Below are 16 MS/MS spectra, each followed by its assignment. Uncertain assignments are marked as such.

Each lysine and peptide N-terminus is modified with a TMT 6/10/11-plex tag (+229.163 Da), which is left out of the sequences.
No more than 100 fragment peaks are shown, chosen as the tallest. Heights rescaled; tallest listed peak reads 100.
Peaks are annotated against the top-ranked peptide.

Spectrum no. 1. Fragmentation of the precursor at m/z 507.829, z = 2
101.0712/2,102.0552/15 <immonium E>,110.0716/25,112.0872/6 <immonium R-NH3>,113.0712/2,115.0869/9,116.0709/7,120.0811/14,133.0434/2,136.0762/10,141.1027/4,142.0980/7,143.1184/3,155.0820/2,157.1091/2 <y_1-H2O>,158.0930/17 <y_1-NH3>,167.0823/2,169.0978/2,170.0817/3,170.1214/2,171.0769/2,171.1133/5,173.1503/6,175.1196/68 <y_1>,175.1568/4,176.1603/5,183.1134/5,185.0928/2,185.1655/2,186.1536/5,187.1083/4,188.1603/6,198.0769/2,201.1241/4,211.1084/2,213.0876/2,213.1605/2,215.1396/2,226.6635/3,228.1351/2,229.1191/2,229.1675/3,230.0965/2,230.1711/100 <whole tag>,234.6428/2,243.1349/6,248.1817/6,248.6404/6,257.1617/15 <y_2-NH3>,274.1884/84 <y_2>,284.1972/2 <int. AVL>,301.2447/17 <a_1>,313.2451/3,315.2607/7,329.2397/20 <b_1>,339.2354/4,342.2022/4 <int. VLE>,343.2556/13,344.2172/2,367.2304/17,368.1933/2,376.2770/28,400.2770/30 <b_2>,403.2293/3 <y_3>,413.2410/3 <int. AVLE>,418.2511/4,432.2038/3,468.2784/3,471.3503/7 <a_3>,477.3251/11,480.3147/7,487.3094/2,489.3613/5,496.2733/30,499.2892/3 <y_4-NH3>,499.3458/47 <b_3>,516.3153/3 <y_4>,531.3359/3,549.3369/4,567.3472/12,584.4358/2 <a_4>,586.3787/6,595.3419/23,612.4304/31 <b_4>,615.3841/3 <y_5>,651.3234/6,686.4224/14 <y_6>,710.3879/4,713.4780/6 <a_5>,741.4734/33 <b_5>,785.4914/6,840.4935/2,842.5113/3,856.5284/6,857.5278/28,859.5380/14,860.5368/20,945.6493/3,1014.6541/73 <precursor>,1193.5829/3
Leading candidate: VAVLEVR
Conf.: 98%
PTMs: only the fixed ones; Theoretical neutral mass: 1013.6436 Da; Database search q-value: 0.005

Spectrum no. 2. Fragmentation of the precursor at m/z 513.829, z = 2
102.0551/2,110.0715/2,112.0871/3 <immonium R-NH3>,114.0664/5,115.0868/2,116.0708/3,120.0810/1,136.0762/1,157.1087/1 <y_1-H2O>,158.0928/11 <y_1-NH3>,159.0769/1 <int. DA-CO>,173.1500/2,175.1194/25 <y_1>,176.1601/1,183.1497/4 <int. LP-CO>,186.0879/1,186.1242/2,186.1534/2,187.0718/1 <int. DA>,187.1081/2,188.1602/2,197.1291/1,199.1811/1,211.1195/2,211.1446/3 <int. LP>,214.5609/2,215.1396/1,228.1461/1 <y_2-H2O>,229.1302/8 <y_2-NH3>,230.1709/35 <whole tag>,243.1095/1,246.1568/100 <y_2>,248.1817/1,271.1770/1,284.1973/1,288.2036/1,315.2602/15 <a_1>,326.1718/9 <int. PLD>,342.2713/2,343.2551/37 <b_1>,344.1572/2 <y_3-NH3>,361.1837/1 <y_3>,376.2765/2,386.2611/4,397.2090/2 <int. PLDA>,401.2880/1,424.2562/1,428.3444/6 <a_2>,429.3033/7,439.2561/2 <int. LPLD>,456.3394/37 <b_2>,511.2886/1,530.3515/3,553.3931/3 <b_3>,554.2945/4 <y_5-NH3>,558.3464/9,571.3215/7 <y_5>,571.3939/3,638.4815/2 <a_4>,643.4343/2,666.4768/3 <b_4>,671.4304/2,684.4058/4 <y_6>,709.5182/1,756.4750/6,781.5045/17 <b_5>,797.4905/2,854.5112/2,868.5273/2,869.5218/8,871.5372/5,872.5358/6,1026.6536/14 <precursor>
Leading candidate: LLPLDAR
Conf.: 95%
PTMs: only the fixed ones; Theoretical neutral mass: 1025.6436 Da; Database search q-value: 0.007

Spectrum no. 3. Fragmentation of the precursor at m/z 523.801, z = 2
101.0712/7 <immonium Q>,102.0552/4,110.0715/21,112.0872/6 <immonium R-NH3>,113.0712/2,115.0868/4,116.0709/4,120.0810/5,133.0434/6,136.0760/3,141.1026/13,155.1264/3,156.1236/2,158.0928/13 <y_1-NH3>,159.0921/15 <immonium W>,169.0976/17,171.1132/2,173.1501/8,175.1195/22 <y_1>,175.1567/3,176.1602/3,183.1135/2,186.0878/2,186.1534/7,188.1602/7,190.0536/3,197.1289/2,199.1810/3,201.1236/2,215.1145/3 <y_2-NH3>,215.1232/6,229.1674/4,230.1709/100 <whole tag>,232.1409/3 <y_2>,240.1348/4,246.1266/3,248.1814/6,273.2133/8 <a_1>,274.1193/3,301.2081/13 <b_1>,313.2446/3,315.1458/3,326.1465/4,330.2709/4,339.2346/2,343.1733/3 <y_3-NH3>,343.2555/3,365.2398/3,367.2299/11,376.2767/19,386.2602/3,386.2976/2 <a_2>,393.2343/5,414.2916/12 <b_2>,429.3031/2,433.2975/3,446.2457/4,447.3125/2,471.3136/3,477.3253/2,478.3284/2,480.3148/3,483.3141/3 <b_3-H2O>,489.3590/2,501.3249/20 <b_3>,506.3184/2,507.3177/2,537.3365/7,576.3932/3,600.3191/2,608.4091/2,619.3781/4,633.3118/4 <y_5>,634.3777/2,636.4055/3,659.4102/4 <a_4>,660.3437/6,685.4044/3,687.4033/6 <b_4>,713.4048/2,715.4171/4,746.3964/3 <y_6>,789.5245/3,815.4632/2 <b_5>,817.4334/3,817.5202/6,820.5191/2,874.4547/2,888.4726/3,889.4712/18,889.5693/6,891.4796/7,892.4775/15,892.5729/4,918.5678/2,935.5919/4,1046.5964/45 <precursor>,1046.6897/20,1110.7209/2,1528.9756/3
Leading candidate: AISWQGR
Conf.: 95%
PTMs: only the fixed ones; Theoretical neutral mass: 1045.5872 Da; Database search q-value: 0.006

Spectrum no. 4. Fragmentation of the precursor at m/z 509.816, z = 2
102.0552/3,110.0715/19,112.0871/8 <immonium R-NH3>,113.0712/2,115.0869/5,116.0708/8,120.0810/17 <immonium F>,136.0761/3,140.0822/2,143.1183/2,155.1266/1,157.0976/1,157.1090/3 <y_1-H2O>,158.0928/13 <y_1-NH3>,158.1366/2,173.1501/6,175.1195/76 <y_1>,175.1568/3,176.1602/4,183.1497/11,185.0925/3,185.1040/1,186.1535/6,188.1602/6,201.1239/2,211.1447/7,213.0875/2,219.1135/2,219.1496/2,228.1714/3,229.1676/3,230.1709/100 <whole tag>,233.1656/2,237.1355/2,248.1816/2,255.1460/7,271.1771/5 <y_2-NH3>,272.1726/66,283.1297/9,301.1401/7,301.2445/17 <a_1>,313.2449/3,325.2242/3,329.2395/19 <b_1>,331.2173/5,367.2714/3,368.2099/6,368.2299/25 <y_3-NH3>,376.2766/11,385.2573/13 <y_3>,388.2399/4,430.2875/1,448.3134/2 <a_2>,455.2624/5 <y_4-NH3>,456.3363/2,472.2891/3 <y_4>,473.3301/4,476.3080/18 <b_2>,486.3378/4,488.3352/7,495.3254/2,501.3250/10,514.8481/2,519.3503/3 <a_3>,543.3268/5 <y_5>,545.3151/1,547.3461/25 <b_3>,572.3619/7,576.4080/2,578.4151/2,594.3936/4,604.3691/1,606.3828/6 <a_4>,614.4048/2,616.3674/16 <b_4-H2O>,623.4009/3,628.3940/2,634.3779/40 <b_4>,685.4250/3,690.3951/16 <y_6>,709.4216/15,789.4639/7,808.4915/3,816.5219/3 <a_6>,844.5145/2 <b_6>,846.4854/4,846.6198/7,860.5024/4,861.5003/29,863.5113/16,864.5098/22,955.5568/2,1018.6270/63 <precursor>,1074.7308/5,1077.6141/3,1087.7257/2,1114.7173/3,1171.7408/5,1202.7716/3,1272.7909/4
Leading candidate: VFASPLR
Conf.: 90%
PTMs: only the fixed ones; Theoretical neutral mass: 1017.6174 Da; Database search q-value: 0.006

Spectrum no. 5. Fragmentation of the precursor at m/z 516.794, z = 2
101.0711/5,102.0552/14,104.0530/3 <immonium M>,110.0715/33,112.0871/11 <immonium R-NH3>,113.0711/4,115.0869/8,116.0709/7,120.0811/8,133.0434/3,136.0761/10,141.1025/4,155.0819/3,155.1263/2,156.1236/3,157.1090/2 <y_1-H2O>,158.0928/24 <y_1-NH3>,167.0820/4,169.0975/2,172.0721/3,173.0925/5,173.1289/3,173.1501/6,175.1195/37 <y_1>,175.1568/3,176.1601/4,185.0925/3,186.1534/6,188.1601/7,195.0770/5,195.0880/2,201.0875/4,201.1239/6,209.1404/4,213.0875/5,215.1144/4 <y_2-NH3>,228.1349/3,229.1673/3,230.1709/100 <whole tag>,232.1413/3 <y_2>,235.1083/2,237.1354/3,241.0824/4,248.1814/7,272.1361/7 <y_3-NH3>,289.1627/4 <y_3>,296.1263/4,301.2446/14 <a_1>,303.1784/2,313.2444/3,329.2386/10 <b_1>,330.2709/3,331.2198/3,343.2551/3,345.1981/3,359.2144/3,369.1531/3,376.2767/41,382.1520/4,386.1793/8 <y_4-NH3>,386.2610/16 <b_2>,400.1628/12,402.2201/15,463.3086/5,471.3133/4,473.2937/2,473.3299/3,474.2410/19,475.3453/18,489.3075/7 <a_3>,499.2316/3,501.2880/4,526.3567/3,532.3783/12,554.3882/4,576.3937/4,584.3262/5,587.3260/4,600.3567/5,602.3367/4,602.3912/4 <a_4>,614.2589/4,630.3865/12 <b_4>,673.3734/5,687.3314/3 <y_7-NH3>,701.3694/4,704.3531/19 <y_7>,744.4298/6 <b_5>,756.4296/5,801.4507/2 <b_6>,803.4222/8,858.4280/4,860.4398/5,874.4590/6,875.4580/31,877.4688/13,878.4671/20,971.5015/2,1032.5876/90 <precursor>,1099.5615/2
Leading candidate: VGMLNGGR
Conf.: 98%
PTMs: only the fixed ones; Theoretical neutral mass: 1031.5749 Da; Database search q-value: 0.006

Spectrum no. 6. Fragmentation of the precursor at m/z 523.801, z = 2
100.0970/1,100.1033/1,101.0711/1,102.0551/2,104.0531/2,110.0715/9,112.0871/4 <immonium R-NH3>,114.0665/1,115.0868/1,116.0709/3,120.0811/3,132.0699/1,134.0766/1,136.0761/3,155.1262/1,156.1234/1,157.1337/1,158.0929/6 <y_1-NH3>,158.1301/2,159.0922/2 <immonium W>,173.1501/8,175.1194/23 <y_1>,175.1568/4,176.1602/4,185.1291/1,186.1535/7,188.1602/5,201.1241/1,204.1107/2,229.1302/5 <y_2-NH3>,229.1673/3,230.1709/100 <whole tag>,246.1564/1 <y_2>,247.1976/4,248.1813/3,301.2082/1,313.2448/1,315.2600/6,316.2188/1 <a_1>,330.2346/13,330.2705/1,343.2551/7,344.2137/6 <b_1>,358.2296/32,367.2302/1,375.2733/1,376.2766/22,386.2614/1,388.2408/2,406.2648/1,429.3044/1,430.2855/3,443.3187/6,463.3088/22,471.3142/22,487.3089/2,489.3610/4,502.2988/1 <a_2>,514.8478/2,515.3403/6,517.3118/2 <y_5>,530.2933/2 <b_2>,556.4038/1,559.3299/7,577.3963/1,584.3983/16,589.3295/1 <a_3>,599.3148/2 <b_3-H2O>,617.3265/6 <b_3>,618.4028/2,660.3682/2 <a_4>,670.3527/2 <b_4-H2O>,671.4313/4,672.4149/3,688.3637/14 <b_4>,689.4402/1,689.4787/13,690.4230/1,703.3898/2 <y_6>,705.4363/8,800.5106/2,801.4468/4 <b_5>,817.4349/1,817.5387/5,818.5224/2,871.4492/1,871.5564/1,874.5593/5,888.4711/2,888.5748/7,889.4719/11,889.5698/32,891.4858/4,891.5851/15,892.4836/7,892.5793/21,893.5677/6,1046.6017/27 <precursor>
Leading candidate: NWSAIAR
Conf.: 90%
PTMs: only the fixed ones; Theoretical neutral mass: 1045.5872 Da; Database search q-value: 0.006

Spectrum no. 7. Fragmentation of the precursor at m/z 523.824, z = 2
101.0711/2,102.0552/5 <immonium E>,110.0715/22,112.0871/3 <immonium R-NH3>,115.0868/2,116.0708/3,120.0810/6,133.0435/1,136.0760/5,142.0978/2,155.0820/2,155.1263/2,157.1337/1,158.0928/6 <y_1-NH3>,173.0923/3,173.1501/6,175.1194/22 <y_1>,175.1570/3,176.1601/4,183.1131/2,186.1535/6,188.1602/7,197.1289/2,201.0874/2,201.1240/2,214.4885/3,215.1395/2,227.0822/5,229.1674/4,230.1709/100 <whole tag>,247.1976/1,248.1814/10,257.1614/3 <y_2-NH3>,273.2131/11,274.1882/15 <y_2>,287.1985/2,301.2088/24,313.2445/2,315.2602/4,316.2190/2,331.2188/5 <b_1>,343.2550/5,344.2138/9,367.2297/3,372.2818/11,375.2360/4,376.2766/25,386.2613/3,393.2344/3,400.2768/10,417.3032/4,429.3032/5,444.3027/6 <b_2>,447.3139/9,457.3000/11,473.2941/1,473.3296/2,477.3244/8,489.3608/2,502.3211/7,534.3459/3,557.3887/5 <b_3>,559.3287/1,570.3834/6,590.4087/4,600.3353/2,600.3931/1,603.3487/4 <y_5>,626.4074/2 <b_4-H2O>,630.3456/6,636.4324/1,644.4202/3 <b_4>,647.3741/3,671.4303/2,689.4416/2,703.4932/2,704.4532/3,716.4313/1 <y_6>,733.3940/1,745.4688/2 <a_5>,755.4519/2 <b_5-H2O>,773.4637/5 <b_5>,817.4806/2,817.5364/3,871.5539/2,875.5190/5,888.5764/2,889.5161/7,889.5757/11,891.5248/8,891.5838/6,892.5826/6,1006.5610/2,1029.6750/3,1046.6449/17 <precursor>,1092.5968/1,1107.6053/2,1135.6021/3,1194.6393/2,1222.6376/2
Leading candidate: TILSEVR
Conf.: 90%
PTMs: only the fixed ones; Theoretical neutral mass: 1045.6334 Da; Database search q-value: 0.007

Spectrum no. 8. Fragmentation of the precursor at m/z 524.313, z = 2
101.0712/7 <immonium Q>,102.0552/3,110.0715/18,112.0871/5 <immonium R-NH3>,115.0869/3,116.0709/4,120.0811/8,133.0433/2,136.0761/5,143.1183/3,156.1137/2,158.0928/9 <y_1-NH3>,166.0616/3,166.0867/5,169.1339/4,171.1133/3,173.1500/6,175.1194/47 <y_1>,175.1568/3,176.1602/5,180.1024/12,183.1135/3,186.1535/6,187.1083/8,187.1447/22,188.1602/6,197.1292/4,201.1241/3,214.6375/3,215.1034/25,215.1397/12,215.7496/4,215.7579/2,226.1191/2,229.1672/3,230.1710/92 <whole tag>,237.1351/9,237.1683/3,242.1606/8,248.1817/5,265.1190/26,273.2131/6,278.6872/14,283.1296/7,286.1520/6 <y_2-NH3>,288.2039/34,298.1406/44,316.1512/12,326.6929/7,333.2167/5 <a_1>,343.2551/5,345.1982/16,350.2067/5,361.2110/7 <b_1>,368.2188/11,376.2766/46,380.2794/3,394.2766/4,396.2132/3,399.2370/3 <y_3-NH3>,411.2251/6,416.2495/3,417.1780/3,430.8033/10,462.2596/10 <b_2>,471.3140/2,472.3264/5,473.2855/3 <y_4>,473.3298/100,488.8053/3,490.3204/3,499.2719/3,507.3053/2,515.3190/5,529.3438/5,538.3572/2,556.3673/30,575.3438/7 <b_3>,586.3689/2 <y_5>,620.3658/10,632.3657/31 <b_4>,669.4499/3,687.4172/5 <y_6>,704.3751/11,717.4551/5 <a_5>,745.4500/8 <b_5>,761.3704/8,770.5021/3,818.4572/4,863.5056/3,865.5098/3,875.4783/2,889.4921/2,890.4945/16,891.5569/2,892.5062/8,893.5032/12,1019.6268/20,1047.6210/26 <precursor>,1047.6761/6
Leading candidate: MTLGLQR
Conf.: 90%
PTMs: only the fixed ones; Theoretical neutral mass: 1046.6109 Da; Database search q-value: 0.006

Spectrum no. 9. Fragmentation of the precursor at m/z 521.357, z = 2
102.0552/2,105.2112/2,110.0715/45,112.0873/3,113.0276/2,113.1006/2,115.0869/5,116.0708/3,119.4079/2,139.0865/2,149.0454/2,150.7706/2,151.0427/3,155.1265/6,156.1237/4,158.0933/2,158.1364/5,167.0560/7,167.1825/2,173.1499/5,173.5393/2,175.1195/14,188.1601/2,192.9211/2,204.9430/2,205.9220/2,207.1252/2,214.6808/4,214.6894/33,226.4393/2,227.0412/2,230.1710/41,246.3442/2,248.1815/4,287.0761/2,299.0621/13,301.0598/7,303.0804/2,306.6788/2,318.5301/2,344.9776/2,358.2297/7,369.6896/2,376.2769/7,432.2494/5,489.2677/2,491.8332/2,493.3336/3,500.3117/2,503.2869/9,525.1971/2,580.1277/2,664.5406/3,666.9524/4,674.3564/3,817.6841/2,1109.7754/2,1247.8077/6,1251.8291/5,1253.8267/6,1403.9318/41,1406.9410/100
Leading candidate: unknown

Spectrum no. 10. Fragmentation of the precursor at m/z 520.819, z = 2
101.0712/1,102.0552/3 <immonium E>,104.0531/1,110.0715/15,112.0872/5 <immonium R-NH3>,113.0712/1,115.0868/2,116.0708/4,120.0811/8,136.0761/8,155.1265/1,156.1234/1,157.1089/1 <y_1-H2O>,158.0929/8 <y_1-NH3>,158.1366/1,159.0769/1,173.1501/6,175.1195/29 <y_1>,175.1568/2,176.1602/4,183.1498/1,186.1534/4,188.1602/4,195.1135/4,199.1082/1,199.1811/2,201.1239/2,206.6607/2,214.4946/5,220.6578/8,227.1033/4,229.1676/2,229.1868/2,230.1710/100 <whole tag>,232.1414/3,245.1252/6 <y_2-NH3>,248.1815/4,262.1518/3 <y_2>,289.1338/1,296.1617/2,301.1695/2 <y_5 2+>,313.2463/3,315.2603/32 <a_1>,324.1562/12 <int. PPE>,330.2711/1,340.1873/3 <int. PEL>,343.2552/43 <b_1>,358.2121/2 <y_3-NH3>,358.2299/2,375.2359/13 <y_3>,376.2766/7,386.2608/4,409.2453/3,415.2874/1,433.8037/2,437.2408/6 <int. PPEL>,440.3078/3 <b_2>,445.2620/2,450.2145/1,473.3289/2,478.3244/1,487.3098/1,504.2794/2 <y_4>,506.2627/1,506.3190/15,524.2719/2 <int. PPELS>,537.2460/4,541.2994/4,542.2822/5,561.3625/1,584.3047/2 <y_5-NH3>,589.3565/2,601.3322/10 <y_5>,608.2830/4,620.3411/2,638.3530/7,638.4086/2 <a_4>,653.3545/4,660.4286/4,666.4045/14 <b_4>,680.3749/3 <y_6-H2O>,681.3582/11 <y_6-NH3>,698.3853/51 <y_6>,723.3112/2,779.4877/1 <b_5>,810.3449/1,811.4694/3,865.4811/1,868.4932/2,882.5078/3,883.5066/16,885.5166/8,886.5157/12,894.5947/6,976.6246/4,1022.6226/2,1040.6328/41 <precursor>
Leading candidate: LPPELSR
Conf.: 90%
PTMs: only the fixed ones; Theoretical neutral mass: 1039.6229 Da; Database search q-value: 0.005

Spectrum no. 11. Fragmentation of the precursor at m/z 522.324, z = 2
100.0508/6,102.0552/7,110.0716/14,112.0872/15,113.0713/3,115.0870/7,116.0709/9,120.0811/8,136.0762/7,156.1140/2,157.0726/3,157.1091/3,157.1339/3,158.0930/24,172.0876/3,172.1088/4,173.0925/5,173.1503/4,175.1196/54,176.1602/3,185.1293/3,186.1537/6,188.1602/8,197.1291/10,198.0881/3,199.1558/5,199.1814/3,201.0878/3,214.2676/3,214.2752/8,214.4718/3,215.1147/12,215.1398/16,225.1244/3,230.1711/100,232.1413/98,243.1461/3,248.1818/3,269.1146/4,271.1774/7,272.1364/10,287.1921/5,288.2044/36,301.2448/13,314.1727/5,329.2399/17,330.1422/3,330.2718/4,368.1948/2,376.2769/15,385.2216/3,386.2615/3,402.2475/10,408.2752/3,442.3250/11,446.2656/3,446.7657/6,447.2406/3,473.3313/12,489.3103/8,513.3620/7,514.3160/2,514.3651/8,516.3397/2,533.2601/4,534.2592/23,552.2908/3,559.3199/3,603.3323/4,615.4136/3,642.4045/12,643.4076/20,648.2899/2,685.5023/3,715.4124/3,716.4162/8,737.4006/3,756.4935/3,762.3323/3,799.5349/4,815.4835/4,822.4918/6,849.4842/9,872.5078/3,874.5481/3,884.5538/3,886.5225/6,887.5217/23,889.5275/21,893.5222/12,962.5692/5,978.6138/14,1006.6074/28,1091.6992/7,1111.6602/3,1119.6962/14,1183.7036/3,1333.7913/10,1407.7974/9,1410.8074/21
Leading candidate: no peptide assigned

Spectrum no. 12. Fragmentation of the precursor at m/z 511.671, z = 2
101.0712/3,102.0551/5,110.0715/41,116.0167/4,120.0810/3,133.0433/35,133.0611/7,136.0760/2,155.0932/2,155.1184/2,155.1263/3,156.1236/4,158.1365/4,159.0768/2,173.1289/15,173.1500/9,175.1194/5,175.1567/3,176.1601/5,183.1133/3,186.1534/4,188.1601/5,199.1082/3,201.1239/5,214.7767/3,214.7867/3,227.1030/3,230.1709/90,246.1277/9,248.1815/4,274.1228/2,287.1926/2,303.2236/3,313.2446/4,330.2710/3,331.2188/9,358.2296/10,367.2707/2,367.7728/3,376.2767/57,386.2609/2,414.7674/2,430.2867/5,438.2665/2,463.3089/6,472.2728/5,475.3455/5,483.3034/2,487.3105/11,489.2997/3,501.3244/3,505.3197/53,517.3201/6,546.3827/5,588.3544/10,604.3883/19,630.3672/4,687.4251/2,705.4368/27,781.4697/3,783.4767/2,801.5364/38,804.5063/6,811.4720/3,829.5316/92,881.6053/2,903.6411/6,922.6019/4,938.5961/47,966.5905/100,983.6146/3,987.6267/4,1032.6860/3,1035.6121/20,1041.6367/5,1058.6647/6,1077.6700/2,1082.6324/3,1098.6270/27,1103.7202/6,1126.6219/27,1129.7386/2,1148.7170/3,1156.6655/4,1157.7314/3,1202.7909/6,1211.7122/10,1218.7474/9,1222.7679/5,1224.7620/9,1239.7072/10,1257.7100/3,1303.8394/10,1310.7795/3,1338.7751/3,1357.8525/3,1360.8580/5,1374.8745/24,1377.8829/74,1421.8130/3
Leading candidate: none found

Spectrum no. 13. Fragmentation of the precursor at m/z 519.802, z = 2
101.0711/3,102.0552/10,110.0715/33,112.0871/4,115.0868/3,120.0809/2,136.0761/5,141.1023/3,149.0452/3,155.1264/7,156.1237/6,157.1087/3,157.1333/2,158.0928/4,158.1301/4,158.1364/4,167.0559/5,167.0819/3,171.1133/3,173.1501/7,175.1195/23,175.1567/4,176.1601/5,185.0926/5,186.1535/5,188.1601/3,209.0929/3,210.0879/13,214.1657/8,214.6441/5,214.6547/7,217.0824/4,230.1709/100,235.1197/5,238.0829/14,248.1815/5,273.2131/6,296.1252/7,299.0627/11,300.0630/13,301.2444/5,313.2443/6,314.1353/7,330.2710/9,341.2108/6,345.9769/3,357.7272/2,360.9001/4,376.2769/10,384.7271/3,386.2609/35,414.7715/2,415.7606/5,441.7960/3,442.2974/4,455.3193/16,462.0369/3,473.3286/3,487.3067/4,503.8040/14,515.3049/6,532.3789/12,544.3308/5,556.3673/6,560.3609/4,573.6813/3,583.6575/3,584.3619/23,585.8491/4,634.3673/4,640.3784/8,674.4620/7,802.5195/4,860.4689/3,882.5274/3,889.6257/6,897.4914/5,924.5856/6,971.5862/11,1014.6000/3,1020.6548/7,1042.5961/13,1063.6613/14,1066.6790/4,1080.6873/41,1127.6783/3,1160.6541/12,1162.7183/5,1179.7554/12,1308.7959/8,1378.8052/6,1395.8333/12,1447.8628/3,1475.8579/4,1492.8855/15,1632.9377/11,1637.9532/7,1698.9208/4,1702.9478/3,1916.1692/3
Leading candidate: unassigned

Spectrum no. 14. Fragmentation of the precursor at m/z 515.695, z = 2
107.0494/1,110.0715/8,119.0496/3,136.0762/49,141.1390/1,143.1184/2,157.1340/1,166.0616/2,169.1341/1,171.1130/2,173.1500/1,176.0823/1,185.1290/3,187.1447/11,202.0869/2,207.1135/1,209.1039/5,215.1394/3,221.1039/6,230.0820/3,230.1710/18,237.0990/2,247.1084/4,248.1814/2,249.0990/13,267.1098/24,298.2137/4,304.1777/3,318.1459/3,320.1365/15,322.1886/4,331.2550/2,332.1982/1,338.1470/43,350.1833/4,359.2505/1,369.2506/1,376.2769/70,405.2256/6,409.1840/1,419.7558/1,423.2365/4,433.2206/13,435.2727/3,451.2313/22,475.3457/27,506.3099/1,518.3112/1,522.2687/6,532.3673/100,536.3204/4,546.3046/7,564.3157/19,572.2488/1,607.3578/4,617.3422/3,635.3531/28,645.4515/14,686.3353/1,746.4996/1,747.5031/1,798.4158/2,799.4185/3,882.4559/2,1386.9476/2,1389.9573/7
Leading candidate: none found

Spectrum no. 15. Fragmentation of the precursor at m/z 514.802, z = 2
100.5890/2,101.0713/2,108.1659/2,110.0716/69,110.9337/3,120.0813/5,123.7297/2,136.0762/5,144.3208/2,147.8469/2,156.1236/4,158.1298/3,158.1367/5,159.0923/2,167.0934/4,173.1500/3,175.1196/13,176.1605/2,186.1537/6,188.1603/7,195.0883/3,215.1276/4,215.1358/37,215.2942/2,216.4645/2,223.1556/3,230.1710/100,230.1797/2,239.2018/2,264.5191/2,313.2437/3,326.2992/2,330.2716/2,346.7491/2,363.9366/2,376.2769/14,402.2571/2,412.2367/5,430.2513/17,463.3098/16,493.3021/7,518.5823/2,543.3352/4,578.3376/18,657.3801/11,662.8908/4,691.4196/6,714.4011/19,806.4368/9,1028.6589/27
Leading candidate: not identified

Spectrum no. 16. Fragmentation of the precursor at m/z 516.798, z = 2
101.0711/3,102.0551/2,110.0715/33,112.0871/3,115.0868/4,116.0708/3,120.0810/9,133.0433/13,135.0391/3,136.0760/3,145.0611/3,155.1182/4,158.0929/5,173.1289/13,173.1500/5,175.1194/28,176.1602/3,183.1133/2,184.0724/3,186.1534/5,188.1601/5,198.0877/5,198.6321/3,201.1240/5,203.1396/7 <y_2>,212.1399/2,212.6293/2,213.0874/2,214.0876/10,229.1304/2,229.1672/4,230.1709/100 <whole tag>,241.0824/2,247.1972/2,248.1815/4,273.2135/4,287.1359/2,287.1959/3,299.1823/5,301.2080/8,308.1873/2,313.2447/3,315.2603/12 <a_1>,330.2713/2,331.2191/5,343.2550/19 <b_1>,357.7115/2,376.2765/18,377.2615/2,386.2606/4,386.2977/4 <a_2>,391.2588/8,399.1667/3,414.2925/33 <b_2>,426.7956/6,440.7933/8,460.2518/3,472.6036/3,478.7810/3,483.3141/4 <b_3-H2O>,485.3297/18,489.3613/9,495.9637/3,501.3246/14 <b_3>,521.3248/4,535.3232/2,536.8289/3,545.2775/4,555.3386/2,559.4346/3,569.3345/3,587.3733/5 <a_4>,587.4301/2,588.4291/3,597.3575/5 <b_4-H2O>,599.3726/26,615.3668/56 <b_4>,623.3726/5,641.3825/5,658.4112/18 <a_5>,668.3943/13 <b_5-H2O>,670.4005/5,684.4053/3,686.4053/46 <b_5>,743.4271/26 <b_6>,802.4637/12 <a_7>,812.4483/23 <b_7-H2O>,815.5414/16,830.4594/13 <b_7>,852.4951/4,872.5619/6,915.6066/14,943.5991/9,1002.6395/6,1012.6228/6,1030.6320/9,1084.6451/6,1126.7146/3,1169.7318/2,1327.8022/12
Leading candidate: IASNAGSIA
Conf.: 90%
PTMs: only the fixed ones; Theoretical neutral mass: 1031.5814 Da; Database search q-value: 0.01

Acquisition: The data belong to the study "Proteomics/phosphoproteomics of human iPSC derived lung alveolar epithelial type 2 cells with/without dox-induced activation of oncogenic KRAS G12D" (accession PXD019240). Sample: Homo sapiens. Recorded for this sample: strain: iPSC line with NKX2-1 GFP and SFTPC tdTomato reporters; material: iPSC-derived alveolar epithelial type 2 cells; genotype: doxycycline-inducible KRAS G12D in AAVS1; extract: whole proteome; tmt mix: doxycycline vs vehicle. The proteins were cleaved with trypsin. The spectra were recorded on Q Exactive HF-X. Multiply charged fragments may be listed at their singly charged m/z, since the data were charge-deconvoluted.